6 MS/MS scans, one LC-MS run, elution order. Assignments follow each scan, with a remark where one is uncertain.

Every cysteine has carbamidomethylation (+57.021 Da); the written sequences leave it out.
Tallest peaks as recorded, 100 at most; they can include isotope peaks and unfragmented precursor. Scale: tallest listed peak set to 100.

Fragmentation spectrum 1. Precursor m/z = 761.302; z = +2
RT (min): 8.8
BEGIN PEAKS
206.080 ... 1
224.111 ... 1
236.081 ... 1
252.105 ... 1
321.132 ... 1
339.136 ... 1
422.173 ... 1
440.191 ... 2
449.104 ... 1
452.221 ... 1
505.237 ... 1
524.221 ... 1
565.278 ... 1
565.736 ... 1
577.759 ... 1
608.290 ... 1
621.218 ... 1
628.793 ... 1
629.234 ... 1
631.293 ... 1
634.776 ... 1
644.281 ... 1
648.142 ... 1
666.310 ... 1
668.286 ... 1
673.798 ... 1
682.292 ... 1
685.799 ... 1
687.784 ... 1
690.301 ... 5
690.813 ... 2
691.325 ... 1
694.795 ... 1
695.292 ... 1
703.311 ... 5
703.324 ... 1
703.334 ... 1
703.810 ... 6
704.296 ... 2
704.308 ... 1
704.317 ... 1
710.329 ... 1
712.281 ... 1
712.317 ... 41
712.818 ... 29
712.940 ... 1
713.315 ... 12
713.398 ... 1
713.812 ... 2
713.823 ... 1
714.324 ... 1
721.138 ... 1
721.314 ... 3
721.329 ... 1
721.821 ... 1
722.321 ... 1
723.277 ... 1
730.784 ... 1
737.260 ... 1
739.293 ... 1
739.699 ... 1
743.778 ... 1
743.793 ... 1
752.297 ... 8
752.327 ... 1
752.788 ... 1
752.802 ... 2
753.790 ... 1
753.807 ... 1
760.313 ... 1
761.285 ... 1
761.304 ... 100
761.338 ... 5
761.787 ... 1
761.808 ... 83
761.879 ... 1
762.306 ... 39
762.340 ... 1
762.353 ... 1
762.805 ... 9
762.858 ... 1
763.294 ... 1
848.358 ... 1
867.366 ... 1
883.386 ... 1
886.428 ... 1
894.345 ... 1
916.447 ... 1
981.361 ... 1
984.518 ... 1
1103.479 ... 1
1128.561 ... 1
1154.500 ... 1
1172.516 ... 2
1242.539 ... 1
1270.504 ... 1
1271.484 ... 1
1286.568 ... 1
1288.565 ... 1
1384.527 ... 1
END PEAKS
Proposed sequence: HNSTTS(ph)STSSGGYR
Assignment confidence: 20%
Other contenders: HNSTTSSTSS(ph)GGYR, 20%; HNSTTSSTS(ph)SGGYR, 20%; HNSTTSS(ph)TSSGGYR, 15%
Ion assignments, assuming the first: a2 at 224.111 | b2 at 252.105 | b3-H2O at 321.132 | b3 at 339.136 | b4-H2O at 422.173 | b4 at 440.191 | y4 at 452.221 | y6-H2O at 608.290 | p-H3PO4^2 at 712.317 | p-H3PO4^2 isotope at 712.818 | p-H3PO4^2 2nd isotope at 713.315 | p-H3PO4^2 3rd isotope at 713.812 | p-H3PO4^2 3rd isotope at 713.823 | p-H2O^2 at 752.297 | p-NH3^2 at 752.788 | p-H2O^2 isotope at 752.802 | y9-H3PO4 at 883.386 | y9 at 981.361 | y12-H3PO4 at 1172.516 | y12 at 1270.504 | y13-H3PO4 at 1286.568 | y13 at 1384.527

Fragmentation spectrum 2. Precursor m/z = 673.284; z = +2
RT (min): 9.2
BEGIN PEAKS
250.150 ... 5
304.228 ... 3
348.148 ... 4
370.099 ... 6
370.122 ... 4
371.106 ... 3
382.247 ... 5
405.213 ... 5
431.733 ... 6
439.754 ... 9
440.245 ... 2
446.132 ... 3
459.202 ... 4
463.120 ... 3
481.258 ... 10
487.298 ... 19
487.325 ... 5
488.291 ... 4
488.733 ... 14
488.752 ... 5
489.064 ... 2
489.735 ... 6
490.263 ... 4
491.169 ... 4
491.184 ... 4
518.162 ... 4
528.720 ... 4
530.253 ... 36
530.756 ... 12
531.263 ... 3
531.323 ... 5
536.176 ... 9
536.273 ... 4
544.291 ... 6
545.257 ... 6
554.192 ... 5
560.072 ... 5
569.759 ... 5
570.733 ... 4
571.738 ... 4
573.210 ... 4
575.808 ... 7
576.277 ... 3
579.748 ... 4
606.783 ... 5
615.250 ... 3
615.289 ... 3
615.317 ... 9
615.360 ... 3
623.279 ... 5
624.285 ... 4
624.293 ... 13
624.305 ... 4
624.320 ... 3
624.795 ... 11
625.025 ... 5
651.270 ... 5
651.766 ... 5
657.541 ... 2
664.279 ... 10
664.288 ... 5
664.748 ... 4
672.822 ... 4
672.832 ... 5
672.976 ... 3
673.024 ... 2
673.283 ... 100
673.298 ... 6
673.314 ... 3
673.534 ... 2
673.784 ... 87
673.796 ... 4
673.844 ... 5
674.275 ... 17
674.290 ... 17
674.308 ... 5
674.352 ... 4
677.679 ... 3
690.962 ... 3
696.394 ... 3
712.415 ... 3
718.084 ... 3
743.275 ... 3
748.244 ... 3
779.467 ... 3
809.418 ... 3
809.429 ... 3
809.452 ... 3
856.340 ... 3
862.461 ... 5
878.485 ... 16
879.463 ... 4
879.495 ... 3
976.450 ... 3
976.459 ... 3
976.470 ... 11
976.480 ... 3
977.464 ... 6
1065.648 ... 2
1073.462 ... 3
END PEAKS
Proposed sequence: TST(ph)PS(ph)PQPSKR
Assignment confidence: 60%
Other contenders: T(ph)STPS(ph)PQPSKR, 30%; TS(ph)TPS(ph)PQPSKR, 5%
Ion assignments, assuming the first: b3 at 370.099 | y4 at 487.298 | y8^2 at 488.733 | y9-H3PO4^2 at 530.253 | y9-H3PO4^2 isotope at 530.756 | b5-H3PO4 at 536.176 | y9-NH3^2 at 570.733 | y5 at 615.360 | p-H3PO4^2 at 624.293 | p-H3PO4^2 isotope at 624.795 | p-H2O^2 at 664.279 | p^2 at 673.283 | y6 at 712.415 | y8-H3PO4 at 878.485 | y8-H3PO4 isotope at 879.495 | y8 at 976.459 | b10-H3PO4 at 1073.462

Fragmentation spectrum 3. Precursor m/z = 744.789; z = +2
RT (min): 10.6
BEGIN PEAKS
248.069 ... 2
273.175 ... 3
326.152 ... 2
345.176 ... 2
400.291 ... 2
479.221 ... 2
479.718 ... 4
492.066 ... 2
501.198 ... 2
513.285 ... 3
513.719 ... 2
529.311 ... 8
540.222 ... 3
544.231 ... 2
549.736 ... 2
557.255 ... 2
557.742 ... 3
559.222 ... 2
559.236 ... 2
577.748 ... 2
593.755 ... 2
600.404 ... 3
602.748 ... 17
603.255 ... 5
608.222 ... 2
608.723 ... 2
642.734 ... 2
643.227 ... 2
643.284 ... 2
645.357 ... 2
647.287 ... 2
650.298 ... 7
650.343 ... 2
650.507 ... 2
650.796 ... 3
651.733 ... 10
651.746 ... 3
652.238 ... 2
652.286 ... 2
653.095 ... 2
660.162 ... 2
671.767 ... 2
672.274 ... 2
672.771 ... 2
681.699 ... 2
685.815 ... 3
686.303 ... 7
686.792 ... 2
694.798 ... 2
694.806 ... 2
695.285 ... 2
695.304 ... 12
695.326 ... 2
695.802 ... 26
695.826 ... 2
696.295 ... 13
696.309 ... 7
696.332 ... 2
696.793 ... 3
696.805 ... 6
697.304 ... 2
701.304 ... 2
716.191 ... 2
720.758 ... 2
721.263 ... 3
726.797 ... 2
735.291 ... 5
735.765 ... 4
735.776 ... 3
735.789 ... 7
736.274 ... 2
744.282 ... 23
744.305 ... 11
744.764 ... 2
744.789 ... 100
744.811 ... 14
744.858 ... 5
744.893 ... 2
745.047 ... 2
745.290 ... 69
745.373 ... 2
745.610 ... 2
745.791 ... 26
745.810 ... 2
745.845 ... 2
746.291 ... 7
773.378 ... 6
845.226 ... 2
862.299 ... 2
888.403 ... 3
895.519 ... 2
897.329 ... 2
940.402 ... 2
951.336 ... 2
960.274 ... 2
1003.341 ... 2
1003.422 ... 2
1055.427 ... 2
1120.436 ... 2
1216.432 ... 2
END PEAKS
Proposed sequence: SVSCS(ph)DEDEKPR
Assignment confidence: 99%
Formula: C54H90N17O28PS
Ion assignments: y8-H3PO4^2 at 479.221 | y4 at 529.311 | y9-H3PO4^2 at 559.236 | y10-H3PO4^2 at 602.748 | y10-H3PO4^2 isotope at 603.255 | y9^2 at 608.222 | y9^2 isotope at 608.723 | y10-H2O^2 at 642.734 | y10-NH3^2 at 643.227 | y10^2 at 651.733 | y10^2 isotope at 652.238 | y11-H3PO4^2 at 652.286 | p-H3PO4^2 at 695.802 | p-H3PO4^2 isotope at 696.309 | p-H3PO4^2 2nd isotope at 696.805 | p-H3PO4^2 3rd isotope at 697.304 | b6 at 716.191 | p-H2O^2 at 735.776 | p-H2O^2 isotope at 736.274 | p^2 at 744.789 | y6 at 773.378 | b7 at 845.226 | b8-H3PO4 at 862.299 | y7 at 888.403 | b8 at 960.274

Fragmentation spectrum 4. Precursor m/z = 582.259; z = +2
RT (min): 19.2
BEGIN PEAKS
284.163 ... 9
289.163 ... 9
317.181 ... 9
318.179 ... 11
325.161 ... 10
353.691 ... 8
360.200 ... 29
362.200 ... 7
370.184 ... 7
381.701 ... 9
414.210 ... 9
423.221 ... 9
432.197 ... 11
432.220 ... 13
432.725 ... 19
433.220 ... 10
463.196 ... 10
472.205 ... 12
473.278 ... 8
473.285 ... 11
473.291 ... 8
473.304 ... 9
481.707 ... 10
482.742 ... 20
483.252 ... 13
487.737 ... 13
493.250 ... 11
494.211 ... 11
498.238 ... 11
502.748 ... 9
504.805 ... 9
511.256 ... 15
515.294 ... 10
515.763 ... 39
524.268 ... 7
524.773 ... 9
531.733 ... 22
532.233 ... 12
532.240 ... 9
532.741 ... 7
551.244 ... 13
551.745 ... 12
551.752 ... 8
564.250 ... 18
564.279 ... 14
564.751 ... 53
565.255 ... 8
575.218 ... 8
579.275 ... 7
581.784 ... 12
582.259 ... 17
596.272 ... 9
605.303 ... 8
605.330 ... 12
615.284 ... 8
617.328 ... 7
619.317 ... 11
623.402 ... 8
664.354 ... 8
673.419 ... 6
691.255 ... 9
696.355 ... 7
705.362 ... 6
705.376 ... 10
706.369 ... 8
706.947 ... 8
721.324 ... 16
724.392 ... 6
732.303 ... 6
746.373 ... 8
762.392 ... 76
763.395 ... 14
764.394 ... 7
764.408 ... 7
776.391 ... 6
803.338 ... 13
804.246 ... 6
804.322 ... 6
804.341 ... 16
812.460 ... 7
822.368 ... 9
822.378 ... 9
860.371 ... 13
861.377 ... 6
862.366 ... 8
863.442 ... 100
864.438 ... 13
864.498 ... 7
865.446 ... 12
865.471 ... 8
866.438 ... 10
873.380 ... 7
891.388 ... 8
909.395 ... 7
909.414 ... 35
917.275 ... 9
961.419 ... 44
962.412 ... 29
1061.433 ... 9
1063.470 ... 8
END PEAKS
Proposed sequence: TTTGS(ph)YIANR
Assignment confidence: 99%
Formula: C45H75N14O20P
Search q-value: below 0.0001
Ion assignments: y2 at 289.163 | y3 at 360.200 | y7-H3PO4^2 at 381.701 | y8-H3PO4^2 at 432.220 | y8-H2O^2 at 472.205 | y4 at 473.285 | y9-H3PO4^2 at 482.742 | y9^2 at 531.733 | y9^2 isotope at 532.233 | y9^2 isotope at 532.240 | y9^2 2nd isotope at 532.741 | p^2 at 582.259 | y5-NH3 at 619.317 | y6-H3PO4 at 705.362 | y7-H3PO4 at 762.392 | y7-H3PO4 isotope at 763.395 | y7-H3PO4 2nd isotope at 764.394 | b7 at 804.322 | y7 at 860.371 | y7 isotope at 861.377 | y8-H3PO4 at 863.442 | y8-H3PO4 isotope at 864.438 | y8-H3PO4 2nd isotope at 865.446 | y8 at 961.419

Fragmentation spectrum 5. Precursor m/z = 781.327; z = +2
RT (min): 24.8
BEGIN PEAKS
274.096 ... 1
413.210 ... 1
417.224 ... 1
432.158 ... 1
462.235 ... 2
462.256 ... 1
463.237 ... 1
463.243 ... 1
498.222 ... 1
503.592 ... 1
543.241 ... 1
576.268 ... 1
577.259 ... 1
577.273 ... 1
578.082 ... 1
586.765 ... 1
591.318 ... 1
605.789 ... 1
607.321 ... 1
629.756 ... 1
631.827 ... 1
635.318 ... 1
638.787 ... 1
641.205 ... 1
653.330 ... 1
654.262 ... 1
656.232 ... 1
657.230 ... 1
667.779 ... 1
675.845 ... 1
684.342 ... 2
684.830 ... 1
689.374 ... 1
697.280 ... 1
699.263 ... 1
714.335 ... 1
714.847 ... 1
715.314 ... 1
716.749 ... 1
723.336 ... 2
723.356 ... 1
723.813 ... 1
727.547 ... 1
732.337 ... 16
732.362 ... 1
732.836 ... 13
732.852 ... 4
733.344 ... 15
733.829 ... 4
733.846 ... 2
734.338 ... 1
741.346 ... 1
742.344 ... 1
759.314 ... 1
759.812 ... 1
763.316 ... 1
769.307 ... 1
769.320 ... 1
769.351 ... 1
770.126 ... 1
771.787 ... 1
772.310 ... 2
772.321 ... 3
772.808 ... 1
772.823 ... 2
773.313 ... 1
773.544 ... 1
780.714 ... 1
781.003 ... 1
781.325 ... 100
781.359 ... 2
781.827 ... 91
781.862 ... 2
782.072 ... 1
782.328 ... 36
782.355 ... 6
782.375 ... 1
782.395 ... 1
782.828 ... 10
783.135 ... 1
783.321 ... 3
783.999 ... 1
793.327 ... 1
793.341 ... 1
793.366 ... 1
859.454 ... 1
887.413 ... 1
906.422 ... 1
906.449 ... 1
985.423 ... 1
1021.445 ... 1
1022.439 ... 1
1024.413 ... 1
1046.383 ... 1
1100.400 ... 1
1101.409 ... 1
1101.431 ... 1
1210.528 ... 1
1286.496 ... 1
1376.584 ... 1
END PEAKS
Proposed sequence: KGSS(ph)TDISEDWEK
Assignment confidence: 45%
Other contenders: KGS(ph)STDISEDWEK, 30%; KGSST(ph)DISEDWEK, 20%
Ion assignments, assuming the first: y3 at 462.235 | y3 isotope at 463.237 | y4 at 577.259 | b6 at 656.232 | b6 isotope at 657.230 | b12-H2O^2 at 699.263 | p-H3PO4^2 at 732.337 | p-H3PO4^2 isotope at 732.836 | b7 at 769.307 | p-H2O^2 at 772.321 | p-H2O^2 isotope at 772.823 | p^2 at 781.325 | p^2 isotope at 781.827 | p^2 2nd isotope at 782.328 | y6 at 793.341 | b9-H3PO4 at 887.413 | y7 at 906.422 | y8 at 1021.445 | y8 isotope at 1022.439 | b10 at 1100.400 | b10 isotope at 1101.409 | b11 at 1286.496

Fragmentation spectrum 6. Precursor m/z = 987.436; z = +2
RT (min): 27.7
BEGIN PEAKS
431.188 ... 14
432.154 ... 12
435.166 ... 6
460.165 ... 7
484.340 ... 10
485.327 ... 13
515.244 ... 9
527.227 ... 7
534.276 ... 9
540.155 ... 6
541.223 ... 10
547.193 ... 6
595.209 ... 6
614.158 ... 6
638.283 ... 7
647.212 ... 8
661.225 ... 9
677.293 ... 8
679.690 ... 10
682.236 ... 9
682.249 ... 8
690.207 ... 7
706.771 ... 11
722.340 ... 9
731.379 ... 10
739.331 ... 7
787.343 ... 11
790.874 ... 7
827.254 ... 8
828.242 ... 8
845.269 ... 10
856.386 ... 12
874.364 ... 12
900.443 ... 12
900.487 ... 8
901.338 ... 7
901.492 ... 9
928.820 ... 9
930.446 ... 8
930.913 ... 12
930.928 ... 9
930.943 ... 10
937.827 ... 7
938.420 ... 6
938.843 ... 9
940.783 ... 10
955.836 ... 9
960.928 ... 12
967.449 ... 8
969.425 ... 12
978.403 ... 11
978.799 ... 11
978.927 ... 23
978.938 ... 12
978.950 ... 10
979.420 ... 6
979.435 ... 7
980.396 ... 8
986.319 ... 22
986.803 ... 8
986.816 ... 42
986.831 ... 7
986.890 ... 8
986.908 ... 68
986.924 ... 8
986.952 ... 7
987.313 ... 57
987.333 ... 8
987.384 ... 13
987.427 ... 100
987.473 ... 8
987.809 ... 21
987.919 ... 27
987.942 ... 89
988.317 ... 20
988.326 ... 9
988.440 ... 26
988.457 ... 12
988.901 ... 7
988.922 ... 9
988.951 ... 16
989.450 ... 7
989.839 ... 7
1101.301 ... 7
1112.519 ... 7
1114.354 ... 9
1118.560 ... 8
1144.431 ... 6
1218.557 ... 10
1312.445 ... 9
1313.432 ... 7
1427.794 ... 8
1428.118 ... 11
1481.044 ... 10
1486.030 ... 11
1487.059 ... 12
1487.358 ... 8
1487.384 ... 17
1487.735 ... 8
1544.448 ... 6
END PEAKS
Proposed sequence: QVSAES(ph)SSSMNSNTPLVR
Assignment confidence: 45%
Other contenders: QVSAESSS(ph)SMNSNTPLVR, 15%; QVSAESS(ph)SSMNSNTPLVR, 15%; QVS(ph)AESSSSMNSNTPLVR, 10%
Ion assignments, assuming the first: b5 at 515.244 | b6 at 682.249 | y8 at 900.487 | y8 isotope at 901.492 | p-NH3^2 at 978.927 | y10 at 1118.560

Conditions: Organism(s): Homo sapiens. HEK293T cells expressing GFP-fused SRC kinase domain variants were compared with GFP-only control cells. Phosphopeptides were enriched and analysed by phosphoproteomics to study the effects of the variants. The sample: strain: HEK293T; material: cell lysate; extract: TiO2 phosphopeptide enrichment. Digestion protease: trypsin.